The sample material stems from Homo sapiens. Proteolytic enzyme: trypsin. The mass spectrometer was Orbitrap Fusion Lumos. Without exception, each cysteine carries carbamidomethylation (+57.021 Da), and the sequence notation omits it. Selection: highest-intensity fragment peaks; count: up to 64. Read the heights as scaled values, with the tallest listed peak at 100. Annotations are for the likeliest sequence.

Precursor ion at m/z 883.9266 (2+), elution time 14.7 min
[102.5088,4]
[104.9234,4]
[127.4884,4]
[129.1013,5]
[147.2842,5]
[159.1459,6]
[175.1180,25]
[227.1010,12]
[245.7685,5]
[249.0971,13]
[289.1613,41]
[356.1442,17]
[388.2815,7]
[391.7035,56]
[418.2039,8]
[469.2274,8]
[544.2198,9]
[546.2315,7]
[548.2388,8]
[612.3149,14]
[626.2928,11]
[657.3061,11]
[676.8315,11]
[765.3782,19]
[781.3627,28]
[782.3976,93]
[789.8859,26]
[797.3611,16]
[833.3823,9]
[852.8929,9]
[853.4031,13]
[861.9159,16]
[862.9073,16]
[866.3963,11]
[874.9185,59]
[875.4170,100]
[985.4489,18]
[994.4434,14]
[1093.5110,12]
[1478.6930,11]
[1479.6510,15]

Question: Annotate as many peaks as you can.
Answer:
- prec-NH3^2+, 875.4170
- y6, 782.3976
- prec-H2O^2+, 874.9185
- y2, 289.1613
- y13-NH3^2+, 781.3627
- y13^2+, 789.8859
- y1, 175.1180
- y6-NH3, 765.3782
- b9, 985.4489
- int. PEE, 356.1442
- y10^2+, 612.3149
- y8-NH3, 994.4434
- b8-NH3, 853.4031
- int. PE, 227.1010
- y9-NH3, 1093.5110
- y11^2+, 676.8315
- b6, 657.3061
- b13, 1478.6930
- b5, 544.2198
- int. PEEL, 469.2274
- y3, 418.2039

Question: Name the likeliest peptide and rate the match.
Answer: TSPEELVNDHARENR
Match confidence: very high, 98%
Could also be: nothing close